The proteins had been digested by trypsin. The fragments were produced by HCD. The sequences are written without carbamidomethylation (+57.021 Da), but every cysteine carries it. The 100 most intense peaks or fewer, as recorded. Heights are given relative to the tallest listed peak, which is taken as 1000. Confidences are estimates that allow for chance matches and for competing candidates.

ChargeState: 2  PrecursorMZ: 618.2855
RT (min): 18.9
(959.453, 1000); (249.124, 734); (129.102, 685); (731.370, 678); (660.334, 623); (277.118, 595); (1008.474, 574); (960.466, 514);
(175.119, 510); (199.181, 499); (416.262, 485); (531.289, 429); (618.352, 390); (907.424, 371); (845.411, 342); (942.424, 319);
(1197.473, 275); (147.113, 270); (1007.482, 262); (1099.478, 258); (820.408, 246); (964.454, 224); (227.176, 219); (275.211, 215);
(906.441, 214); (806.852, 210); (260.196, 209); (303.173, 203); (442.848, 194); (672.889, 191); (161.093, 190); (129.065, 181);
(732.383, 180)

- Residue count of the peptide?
  It contains 10 residues.

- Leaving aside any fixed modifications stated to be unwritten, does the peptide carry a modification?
  No modification to report.

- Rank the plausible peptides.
  #1 FENNAEDLQR, 99%

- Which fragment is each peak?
  175.119 y1, 249.124 a2, 277.118 b2, 416.262 y3, 531.289 y4, 660.334 y5, 731.370 y6, 845.411 y7, 942.424 y8-NH3, 959.453 y8